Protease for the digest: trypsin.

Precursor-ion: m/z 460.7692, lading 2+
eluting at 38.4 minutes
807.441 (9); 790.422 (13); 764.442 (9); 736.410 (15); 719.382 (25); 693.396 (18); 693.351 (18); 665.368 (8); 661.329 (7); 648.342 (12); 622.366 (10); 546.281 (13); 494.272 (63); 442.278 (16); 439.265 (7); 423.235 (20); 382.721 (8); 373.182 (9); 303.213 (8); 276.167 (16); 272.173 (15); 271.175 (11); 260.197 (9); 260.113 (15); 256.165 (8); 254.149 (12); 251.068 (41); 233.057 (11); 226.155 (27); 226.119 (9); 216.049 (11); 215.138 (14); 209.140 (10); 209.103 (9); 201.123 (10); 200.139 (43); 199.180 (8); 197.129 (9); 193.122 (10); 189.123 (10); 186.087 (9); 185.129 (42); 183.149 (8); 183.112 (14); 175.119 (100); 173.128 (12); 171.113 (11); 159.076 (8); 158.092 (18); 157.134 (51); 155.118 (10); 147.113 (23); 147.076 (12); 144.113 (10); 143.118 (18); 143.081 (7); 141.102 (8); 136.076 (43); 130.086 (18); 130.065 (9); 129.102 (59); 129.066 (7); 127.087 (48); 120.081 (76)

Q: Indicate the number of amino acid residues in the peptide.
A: 8 residues in total.

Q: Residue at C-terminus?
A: Residue: arginine (R).

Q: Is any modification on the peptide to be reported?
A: Yes, the peptide has carbamylation on K4.

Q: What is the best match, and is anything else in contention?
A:
1. LAAK(carb)AFTR (0.90)

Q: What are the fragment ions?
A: 120.08 -> Imm-F; 157.13 -> a2; 158.09 -> y1-NH3; 175.12 -> y1; 185.13 -> b2; 256.17 -> b3; 276.17 -> y2; 423.24 -> y3; 494.27 -> y4; 648.34 -> y5-NH3; 665.37 -> y5; 719.38 -> y6-NH3; 736.41 -> y6; 790.42 -> y7-NH3; 807.44 -> y7

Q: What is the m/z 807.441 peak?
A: m/z 807.441 is due to y7, that is, the last 7 residues (AAKAFTR), charge 1+.